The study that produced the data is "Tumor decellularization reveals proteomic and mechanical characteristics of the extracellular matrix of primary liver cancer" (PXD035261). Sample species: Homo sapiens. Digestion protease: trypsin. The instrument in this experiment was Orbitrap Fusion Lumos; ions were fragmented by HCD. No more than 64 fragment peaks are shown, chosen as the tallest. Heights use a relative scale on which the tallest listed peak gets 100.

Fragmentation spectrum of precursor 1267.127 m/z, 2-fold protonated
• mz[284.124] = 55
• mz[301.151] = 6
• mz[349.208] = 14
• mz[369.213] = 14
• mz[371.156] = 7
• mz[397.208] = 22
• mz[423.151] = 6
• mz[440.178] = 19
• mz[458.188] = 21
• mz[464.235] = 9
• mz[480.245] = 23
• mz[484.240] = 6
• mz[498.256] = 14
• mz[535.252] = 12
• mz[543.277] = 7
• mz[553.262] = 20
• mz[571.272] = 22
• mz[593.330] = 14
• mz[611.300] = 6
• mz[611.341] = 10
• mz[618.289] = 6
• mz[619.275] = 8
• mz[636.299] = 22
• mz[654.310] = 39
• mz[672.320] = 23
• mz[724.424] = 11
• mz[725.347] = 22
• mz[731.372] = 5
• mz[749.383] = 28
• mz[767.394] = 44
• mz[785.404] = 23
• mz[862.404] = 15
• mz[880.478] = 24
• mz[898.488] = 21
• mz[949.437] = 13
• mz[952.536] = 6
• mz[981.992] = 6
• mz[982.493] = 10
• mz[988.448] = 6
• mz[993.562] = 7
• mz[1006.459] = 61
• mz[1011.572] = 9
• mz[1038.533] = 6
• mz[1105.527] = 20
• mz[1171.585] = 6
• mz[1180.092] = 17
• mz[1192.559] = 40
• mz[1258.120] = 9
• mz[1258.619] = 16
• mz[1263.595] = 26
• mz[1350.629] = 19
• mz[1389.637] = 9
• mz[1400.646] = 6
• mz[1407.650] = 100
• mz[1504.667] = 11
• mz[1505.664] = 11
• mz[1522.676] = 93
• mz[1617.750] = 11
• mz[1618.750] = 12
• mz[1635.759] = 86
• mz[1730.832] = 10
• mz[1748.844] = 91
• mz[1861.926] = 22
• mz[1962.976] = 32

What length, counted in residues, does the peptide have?
Peptide length = 25 residues.

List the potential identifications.
SSPADITILLDGSASVGSHNFDTTK (confidence 99%)

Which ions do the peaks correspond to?
PAD internal 284.124
y3+ 349.208
SPAD internal 371.156
PADI internal 397.208
b5-H2O+ 440.178
b5+ 458.188
y4+ 464.235
PADIT internal 498.256
a6+ 543.277
b6-H2O+ 553.262
b6+ 571.272
y5+ 611.300
PADITI internal 611.341
b7-H2O+ 654.310
b7+ 672.320
y6+ 725.347
b8-H2O+ 767.394
b8+ 785.404
y7+ 862.404
b9-H2O+ 880.478
b9+ 898.488
y8+ 949.437
y19++ 981.992
y19++ isotope 982.493
y9-H2O+ 988.448
b10-H2O+ 993.562
y9+ 1006.459
b10+ 1011.572
y20++ 1038.533
y10+ 1105.527
y23-NH3++ 1171.585
y23++ 1180.092
y11+ 1192.559
precursor-H2O++ 1258.120
precursor-NH3++ 1258.619
y12+ 1263.595
y13+ 1350.629
y14-H2O+ 1389.637
y14+ 1407.650
y15-H2O+ 1504.667
y15-H2O+ isotope 1505.664
y15+ 1522.676
y16-H2O+ 1617.750
y16-H2O+ isotope 1618.750
y16+ 1635.759
y17-H2O+ 1730.832
y17+ 1748.844
y18+ 1861.926
y19+ 1962.976